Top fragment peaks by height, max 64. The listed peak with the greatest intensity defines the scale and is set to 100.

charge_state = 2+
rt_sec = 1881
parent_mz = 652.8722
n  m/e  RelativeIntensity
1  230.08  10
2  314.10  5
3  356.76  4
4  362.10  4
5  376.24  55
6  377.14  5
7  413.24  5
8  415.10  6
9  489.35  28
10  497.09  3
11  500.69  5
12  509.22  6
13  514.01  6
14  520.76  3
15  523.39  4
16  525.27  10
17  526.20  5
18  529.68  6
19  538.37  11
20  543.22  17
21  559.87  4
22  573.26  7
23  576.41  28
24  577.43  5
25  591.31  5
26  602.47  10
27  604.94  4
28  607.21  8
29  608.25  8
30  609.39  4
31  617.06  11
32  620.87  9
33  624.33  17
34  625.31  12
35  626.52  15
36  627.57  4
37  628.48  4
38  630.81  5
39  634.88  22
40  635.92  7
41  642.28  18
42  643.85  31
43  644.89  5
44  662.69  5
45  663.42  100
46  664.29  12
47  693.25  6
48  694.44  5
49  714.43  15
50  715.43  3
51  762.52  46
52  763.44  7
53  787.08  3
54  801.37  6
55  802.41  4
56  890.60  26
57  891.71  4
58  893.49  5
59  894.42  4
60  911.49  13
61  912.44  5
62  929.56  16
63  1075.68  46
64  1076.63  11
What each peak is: 230.08 b2 | 376.24 y1 | 377.14 y1 M+1 | 415.10 b4 | 489.35 y2 | 525.27 b5-18 | 538.37 y8^2 | 543.22 b5 | 576.41 y3 | 577.43 y3 M+1 | 602.47 y9^2 | 624.33 b6-18 | 642.28 b6 | 643.85 precursor-18^2 | 663.42 y4 | 664.29 y4 M+1 | 762.52 y5 | 763.44 y5 M+1 | 890.60 y6 | 891.71 y6 M+1 | 911.49 b9-18 | 929.56 b9 | 1075.68 y8 | 1076.63 y8 M+1
Candidate: TQGQQVSSLK[+229.1629]
Match confidence: confident, 99%
Modified residues: a TMT 6/10/11-plex tag on K10 | Cleavages seen: 8 of 9 | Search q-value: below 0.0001 | Protein: Enhancer of mRNA-decapping protein 3 (EDC3, Q96F86) | Protein positions: 388-397 | Protein's organism: Homo sapiens | Measured neutral mass: 1303.730 Da | Residues the ladder does not order: G3-Q4

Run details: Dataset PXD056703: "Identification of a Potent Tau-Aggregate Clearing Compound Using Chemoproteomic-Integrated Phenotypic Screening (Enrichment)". The sample originates from Homo sapiens. The sample: strain: SH-SY5Y; material: cell lysate; extract: streptavidin enrichment of probe-labelled proteins. Proteolysis was carried out with trypsin. For these measurements the instrument was Orbitrap Fusion Lumos and fragmentation was done by CID. Expect fragment mass errors of up to 0.5 m/z.